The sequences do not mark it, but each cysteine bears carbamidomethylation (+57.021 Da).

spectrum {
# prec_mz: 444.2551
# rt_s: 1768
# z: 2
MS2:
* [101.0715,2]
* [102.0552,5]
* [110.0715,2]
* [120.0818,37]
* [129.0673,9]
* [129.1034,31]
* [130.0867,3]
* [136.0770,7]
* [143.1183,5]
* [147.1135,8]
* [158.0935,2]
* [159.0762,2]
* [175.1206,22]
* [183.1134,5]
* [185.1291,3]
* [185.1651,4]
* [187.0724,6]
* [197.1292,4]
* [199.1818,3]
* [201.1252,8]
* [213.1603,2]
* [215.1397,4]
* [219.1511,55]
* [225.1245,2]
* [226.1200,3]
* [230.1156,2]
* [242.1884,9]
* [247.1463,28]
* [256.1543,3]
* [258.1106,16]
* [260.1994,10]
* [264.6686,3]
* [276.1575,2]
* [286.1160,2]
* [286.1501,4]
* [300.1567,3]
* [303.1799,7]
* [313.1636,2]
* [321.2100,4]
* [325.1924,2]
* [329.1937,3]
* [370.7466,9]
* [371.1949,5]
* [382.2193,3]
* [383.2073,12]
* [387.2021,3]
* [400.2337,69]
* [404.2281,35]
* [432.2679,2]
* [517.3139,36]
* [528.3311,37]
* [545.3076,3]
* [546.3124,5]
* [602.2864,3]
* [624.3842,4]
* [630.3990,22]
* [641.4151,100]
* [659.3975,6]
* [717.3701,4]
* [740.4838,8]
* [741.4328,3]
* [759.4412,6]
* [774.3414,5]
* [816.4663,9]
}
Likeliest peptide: AGELITQR 0.99
Modified residues: none
Explained intensity: 26%
Bond coverage: 7 of 7
Protein's organism: Homo sapiens
Precursor neutral mass: 886.496 Da
Termini: one end was not made by the enzyme
Order taken from the database: none
Peak annotations:
  101.0715 a2
  102.0552 imm(E)
  129.0673 b2
  158.0935 y1-NH3
  175.1206 y1
  230.1156 a3
  258.1106 b3
  286.1501 y2-NH3
  300.1567 GEL internal
  303.1799 y2
  371.1949 b4
  387.2021 y3-NH3
  404.2281 y3
  517.3139 y4
  630.3990 y5
  741.4328 y6-H2O
  759.4412 y6
  816.4663 y7

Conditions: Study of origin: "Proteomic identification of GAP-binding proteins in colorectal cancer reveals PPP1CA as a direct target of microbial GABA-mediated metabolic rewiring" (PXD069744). The sample analysed here came from Homo sapiens. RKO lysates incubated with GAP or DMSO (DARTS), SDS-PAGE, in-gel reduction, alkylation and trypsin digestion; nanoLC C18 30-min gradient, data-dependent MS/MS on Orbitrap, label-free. Recorded for this sample: strain: RKO; material: cell lysate; health: colorectal cancer; treatment: glyceraldehyde 3-phosphate. Protein cleavage by trypsin. Spectra were acquired by HCD fragmentation; the instrument was Orbitrap Fusion Lumos.